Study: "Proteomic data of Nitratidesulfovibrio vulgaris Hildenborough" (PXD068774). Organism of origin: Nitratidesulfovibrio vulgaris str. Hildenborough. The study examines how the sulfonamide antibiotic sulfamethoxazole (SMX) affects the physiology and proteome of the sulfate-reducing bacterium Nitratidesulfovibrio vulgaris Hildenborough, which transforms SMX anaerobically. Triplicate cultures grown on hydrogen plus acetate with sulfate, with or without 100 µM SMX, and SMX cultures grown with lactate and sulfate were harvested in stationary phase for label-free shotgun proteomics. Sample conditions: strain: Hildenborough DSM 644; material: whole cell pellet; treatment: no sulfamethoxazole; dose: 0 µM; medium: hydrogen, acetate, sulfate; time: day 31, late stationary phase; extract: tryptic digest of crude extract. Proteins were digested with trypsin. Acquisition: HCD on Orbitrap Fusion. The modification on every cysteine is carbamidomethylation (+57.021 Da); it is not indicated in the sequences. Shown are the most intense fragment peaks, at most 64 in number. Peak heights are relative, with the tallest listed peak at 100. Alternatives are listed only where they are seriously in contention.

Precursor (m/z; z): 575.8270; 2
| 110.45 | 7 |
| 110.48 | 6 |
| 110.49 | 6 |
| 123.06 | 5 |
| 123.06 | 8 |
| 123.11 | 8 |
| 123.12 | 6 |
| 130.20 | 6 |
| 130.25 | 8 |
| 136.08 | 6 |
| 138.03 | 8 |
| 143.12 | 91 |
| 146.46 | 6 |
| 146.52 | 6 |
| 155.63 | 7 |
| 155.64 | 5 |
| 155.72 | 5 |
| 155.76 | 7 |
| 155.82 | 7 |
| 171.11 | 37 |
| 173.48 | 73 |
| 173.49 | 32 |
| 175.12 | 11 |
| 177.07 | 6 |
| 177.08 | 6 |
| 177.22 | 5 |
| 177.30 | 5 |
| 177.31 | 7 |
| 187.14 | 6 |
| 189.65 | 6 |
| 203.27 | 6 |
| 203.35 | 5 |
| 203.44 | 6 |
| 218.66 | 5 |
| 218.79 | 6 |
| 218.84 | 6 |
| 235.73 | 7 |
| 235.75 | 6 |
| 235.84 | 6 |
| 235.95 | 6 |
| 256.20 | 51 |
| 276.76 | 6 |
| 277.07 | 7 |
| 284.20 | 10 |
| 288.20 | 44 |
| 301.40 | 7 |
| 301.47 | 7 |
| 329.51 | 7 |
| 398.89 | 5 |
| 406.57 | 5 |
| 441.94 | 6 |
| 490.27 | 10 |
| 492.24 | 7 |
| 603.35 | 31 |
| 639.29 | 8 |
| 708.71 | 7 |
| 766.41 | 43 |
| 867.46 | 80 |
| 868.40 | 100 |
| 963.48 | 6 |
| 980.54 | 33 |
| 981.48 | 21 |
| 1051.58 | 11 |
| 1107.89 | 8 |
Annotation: 175.12 [y1 +R], 288.20 [y2 +L], 490.27 [y4 +SD], 603.35 [y5 +L], 766.41 [y6 +Y], 867.46 [y7 +T], 980.54 [y8 +L], 1051.58 [y9 +A], 171.11 [b2 +VA], 284.20 [b3 +L], 143.12 [a2], 256.20 [a3], 136.08 [imm. Y]
Putative peptide: VALTYLSDLR (firm, 99%)
Explained intensity: 47%
Bond coverage: 8 of 9
Source protein: Transporter, CorA family (DVU_2584, Q728L9)
Residues: 137-146
Order taken from the database: S7-D8